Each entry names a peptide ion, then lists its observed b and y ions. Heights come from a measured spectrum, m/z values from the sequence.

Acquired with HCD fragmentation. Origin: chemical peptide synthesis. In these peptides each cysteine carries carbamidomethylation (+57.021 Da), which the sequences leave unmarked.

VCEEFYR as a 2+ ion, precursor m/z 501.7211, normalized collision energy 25
175.119 / 0.04 (y1)
260.106 / 0.28 (b2)
338.182 / 0.05 (y2)
389.149 / 0.04 (b3)
452.187 / 0.51 (y6++)
485.251 / 0.12 (y3)
518.192 / 0.01 (b4)
614.293 / 0.25 (y4)
665.260 / 0.01 (b5)
743.336 / 1.00 (y5)
903.367 / 0.52 (y6)

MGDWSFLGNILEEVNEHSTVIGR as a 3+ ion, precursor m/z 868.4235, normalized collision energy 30
175.119 / 0.36 (y1)
189.069 / 0.08 (b2)
232.140 / 0.32 (y2)
304.096 / 0.73 (b3)
345.224 / 0.10 (y3)
444.293 / 0.08 (y4)
490.175 / 0.09 (b4)
545.341 / 0.08 (y5)
577.208 / 0.12 (b5)
620.818 / 0.12 (y11++)
632.373 / 0.56 (y6)
685.339 / 0.32 (y12++)
724.276 / 0.09 (b6)
741.881 / 0.48 (y13++)
769.432 / 0.48 (y7)
798.423 / 0.12 (y14++)
855.444 / 0.14 (y15++)
883.955 / 1.00 (y16++)
898.474 / 0.24 (y8)
940.497 / 0.55 (y17++)
1012.517 / 0.70 (y9)
1014.031 / 0.51 (y18++)
1057.547 / 0.60 (y19++)
1111.585 / 0.43 (y10)
1240.628 / 0.54 (y11)
1369.671 / 0.54 (y12)
1482.755 / 0.49 (y13)

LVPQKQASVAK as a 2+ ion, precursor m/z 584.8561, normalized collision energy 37
147.113 / 0.09 (y1)
213.160 / 0.08 (b2)
218.150 / 0.12 (y2)
317.218 / 0.02 (y3)
366.224 / 0.01 (y7++)
404.250 / 0.04 (y4)
430.253 / 0.04 (y8++)
475.287 / 0.07 (y5)
476.285 / 0.01 (b9++)
478.780 / 1.00 (y9++)
528.314 / 0.03 (y10++)
603.346 / 0.14 (y6)
731.441 / 0.34 (y7)
859.500 / 0.10 (y8)
956.552 / 0.42 (y9)

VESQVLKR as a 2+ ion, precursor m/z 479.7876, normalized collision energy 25
175.119 / 0.40 (y1)
229.118 / 0.42 (b2)
303.214 / 0.12 (y2)
365.732 / 1.00 (y6++)
416.298 / 0.19 (y3)
430.253 / 0.32 (y7++)
444.209 / 0.09 (b4)
515.366 / 0.16 (y4)
643.425 / 0.14 (y5)
730.457 / 0.93 (y6)

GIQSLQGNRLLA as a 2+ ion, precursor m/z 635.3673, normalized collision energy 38
171.113 / 0.87 (b2)
203.139 / 0.18 (y2)
299.171 / 0.31 (b3)
386.203 / 0.16 (b4)
472.324 / 0.10 (y4)
586.367 / 0.12 (y5)
643.389 / 0.90 (y6)
771.447 / 0.91 (y7)
884.531 / 0.48 (y8)
954.512 / 0.23 (b9)
971.563 / 1.00 (y9)
1067.596 / 0.18 (b10)
1099.622 / 0.25 (y10)

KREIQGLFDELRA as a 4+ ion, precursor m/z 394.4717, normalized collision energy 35
180.124 / 0.02 (y3++)
207.627 / 0.01 (b3++)
246.156 / 0.47 (y2)
264.169 / 0.03 (b4++)
285.203 / 0.03 (b2)
302.158 / 0.01 (y5++)
328.198 / 0.06 (b5++)
356.709 / 0.17 (b6++)
359.240 / 1.00 (y3)
413.251 / 0.40 (b7++)
414.246 / 0.07 (b3)
486.785 / 0.06 (b8++)
488.283 / 0.50 (y4)
527.330 / 0.06 (b4)
544.298 / 0.13 (b9++)
603.310 / 0.36 (y5)
655.389 / 0.15 (b5)
712.410 / 0.21 (b6)
750.378 / 0.03 (y6)
825.494 / 0.12 (b7)

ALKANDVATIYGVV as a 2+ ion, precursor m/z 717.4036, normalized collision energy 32
118.086 / 0.19 (y1)
185.128 / 0.08 (b2)
217.155 / 0.57 (y2)
274.176 / 0.12 (y3)
313.223 / 0.10 (b3)
356.703 / 0.08 (b7++)
384.261 / 0.10 (b4)
392.222 / 0.09 (b8++)
437.239 / 0.20 (y4)
442.745 / 0.32 (b9++)
498.303 / 0.11 (b5)
499.287 / 0.08 (b10++)
609.330 / 0.06 (b12++)
613.330 / 0.26 (b6)
712.399 / 0.39 (b7)
783.436 / 0.43 (b8)
884.484 / 1.00 (b9)
997.568 / 0.81 (b10)
1160.631 / 0.11 (b11)
1217.652 / 0.73 (b12)

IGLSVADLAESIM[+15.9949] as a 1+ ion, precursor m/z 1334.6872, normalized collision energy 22
166.053 / 0.02 (y1)
279.137 / 0.03 (y2)
366.169 / 0.05 (y3)
470.297 / 0.02 (b5)
495.212 / 0.08 (y4)
541.334 / 0.03 (b6)
566.249 / 0.09 (y5)
656.361 / 0.25 (b7)
679.333 / 0.23 (y6)
769.445 / 0.46 (b8)
794.360 / 0.21 (y7)
840.483 / 0.57 (b9)
865.397 / 0.24 (y8)
964.466 / 0.07 (y9)
969.525 / 1.00 (b10)
1051.498 / 0.10 (y10)
1056.557 / 0.58 (b11)
1164.582 / 0.04 (y11)
1169.641 / 0.40 (b12)
1221.603 / 0.03 (y12)

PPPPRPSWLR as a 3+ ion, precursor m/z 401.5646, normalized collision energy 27
175.119 / 0.05 (y1)
195.113 / 0.03 (b2)
273.163 / 0.01 (b5++)
288.203 / 0.01 (y2)
329.687 / 0.01 (y5++)
407.738 / 0.01 (y6++)
456.264 / 0.13 (y7++)
458.245 / 0.01 (b8++)
474.282 / 0.01 (y3)
504.791 / 0.79 (y8++)
514.787 / 0.01 (b9++)
553.317 / 1.00 (y9++)
561.314 / 0.01 (y4)
658.367 / 0.03 (y5)
911.521 / 0.01 (y7)

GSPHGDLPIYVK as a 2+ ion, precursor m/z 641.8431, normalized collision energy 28
147.113 / 1.00 (y1)
242.114 / 0.02 (b3)
246.181 / 0.21 (y2)
379.172 / 0.13 (b4)
381.182 / 0.03 (b8++)
409.245 / 0.12 (y3)
436.194 / 0.04 (b5)
437.725 / 0.02 (b9++)
519.256 / 0.09 (b10++)
521.290 / 0.26 (y9++)
551.221 / 0.04 (b6)
569.816 / 0.94 (y10++)
613.332 / 0.05 (y11++)
619.381 / 0.09 (y5)
664.305 / 0.11 (b7)
732.465 / 0.07 (y6)
847.492 / 0.04 (y7)
874.442 / 0.11 (b9)
904.514 / 0.24 (y8)
1037.505 / 0.11 (b10)
1041.573 / 0.11 (y9)
1136.573 / 0.07 (b11)

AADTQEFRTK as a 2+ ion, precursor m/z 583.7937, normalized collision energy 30
143.081 / 0.49 (b2)
147.113 / 0.11 (y1)
248.160 / 0.14 (y2)
258.108 / 0.41 (b3)
359.156 / 0.28 (b4)
404.262 / 0.23 (y3)
404.719 / 0.11 (y6++)
455.243 / 0.91 (y7++)
460.217 / 0.02 (b8++)
487.215 / 0.07 (b5)
510.741 / 0.02 (b9++)
512.757 / 1.00 (y8++)
548.275 / 0.61 (y9++)
551.330 / 0.56 (y4)
616.257 / 0.10 (b6)
680.373 / 0.80 (y5)
808.431 / 0.66 (y6)
909.479 / 0.45 (y7)
919.427 / 0.13 (b8)
1020.474 / 0.07 (b9)
1024.506 / 0.59 (y8)
1095.543 / 0.03 (y9)

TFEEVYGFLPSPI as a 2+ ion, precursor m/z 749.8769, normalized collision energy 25
229.155 / 1.00 (y2)
249.123 / 0.06 (b2)
316.187 / 0.08 (y3)
378.166 / 0.03 (b3)
413.239 / 0.64 (y4)
507.209 / 0.09 (b4)
526.324 / 0.39 (y5)
606.277 / 0.10 (b5)
730.413 / 0.03 (y7)
769.340 / 0.07 (b6)
826.362 / 0.05 (b7)
893.477 / 0.14 (y8)
973.430 / 0.16 (b8)
1086.514 / 0.14 (b9)
1121.588 / 0.02 (y10)
1270.599 / 0.04 (b11)